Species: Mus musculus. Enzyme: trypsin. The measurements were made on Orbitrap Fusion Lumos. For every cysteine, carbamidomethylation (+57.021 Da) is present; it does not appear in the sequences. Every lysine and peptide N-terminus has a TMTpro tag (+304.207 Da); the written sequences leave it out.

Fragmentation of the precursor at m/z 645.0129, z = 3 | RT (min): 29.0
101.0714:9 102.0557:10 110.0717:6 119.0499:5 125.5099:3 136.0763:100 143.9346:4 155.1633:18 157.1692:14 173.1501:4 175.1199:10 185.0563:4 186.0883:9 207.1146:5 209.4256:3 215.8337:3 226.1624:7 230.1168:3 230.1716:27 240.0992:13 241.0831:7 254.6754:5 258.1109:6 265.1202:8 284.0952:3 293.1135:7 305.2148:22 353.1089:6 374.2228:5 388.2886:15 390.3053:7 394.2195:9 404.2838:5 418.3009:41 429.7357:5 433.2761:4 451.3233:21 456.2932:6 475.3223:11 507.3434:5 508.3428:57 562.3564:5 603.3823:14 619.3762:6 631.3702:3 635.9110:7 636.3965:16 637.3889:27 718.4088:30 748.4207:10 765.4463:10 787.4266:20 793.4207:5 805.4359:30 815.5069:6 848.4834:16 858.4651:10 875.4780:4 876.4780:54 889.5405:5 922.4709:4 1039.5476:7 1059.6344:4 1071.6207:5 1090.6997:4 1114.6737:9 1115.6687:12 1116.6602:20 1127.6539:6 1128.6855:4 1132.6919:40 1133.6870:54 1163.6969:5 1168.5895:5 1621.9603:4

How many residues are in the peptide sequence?
12 residues in total.

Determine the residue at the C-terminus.
It is lysine (K).

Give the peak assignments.
451.3233 y1; 226.1624 y1^2+; 508.3428 y2; 254.6754 y2^2+; 637.3889 y3; 765.4463 y4; 418.3009 b1; 475.3223 b2; 603.3823 b3; 718.4088 b4; 805.4359 b5; 876.4780 b6; 1039.5476 b7; 1168.5895 b8; 619.3762 y3-H2O; 748.4207 y4-NH3; 374.2228 y4-H2O^2+; 787.4266 b5-H2O; 858.4651 b6-H2O; 390.3053 a1; 848.4834 a6; 186.0883 int. GQ; 230.1168 int. EQ-CO; 240.0992 int. EQ-H2O; 258.1109 int. EQ; 265.1202 int. YE-CO; 293.1135 int. YE; 101.0714 Q immonium; 102.0557 E immonium; 136.0763 Y immonium; 305.2148 cleaved tag

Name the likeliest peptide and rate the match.
- IGQDSAYEQEGK (almost certain, 99%)

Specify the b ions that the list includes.
b1, b2, b3, b4, b5, b6, b7 and b8.

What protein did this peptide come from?
Metabotropic glutamate receptor 4 (Grm4, Q68EF4), residues 394 to 405.

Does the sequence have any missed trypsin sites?
No missed sites.